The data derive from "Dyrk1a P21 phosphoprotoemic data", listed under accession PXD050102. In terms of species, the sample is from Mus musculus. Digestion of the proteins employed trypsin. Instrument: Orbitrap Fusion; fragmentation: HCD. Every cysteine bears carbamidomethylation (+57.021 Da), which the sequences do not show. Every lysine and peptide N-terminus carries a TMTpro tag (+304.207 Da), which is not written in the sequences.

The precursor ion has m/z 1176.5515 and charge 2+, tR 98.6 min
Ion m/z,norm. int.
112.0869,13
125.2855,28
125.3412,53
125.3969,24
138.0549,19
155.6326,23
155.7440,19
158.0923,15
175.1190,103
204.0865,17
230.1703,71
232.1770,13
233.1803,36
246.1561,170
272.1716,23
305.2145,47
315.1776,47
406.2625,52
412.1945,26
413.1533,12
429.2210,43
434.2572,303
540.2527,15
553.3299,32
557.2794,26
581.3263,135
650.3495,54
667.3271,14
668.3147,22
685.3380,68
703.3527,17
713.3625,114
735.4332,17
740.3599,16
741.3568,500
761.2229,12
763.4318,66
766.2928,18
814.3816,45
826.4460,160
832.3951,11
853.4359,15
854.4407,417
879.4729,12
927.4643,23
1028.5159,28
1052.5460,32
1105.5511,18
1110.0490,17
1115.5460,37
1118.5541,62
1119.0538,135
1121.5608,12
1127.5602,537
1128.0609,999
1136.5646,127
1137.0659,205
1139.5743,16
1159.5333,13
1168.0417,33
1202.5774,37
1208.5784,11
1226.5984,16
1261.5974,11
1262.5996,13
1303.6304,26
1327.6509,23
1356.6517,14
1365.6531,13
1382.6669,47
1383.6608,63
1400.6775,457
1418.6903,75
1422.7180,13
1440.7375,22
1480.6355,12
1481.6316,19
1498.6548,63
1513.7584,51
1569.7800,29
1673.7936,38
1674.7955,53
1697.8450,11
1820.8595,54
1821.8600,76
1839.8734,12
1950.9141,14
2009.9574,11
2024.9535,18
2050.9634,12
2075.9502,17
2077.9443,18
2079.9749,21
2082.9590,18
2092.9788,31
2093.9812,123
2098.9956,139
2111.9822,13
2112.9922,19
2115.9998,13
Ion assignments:
imm R-NH3 112.09
y1-NH3 158.09
y1 175.12
y2 246.16
whole tag 305.21
y3-H3PO4 315.18
a1 406.26
y3 413.15
y4-H3PO4 429.22
b1 434.26
a2 553.33
y5-H3PO4 557.28
b2 581.33
y6-H3PO4 685.34
a3 713.36
b3 741.36
y6-NH3 766.29
y7-H3PO4 814.38
a4 826.45
b4 854.44
y8-H3PO4 927.46
y9-H3PO4 1028.52
b6 1052.55
y10-H3PO4 1115.55
b7-H2O 1121.56
prec-H3PO4^2 1127.56
prec-H3PO4^2 13C 1128.06
b7 1139.57
prec-NH3^2 1168.04
y11-H3PO4 1202.58
b8 1226.60
y12-H3PO4 1303.63
b9 1327.65
y13-H3PO4 1400.68
b10-H2O 1422.72
b10 1440.74
y13-H2O 1480.64
y13-NH3 1481.63
y13 1498.65
y14-H3PO4 1513.76
b11 1569.78
y15-H3PO4 1673.79
y15-H3PO4 13C 1674.80
b12 1697.85
y16-H3PO4 1820.86
y16-H3PO4 13C 1821.86
ID: EFCIPTSSTIEQQNS[+79.9663]AR, high, 99%
Formula: C89[13C]7H156N25[15N]2O37PS; Calculated mass: 2351.0789 Da; Mass error: +4.0 ppm; Intensity explained: 72%; Bond coverage: 14 of 16; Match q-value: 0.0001; Observed mass: 2351.088 Da; Order not shown by the fragments: P5-T6, Q13-N14